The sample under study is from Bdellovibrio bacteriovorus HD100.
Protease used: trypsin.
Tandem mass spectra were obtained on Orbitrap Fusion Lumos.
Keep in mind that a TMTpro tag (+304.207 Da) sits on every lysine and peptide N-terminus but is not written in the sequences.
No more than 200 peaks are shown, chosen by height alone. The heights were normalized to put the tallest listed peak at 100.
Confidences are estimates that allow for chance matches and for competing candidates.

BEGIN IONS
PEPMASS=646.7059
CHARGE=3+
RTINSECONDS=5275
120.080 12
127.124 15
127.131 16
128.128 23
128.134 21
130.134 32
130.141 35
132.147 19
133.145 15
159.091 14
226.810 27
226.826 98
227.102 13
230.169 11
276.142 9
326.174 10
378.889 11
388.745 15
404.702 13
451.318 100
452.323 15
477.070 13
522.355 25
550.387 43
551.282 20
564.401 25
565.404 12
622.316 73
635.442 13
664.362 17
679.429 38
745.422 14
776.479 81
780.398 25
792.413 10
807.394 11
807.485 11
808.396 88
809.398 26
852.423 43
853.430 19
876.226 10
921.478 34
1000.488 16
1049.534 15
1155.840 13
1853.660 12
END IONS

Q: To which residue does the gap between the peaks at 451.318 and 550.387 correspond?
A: It works out to 99.069, which fits valine (V) (residue mass 99.068).

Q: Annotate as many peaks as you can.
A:
reporter ion: 127.124
reporter ion: 127.131
reporter ion: 128.128
reporter ion: 128.134
reporter ion: 130.134
reporter ion: 130.141
reporter ion: 132.147
reporter ion: 133.145
imm. W: 159.091
internal PE: 227.102
y4^2+: 388.745
y1: 451.318
y1 13C: 452.323
y2: 550.387
b2: 551.282
b3: 622.316
y3: 679.429
y4: 776.479
a4: 780.398
b4: 808.396
b4 13C: 809.398
b5: 921.478
b6: 1049.534

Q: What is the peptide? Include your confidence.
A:
1) MDAWLQLPEVK, high

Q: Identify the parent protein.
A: Putative adenylate cyclase (cyaA10, Q6MJU7), residues 401 to 411.

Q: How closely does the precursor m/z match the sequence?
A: The computed m/z is 646.7053; the error is therefore +0.9 ppm.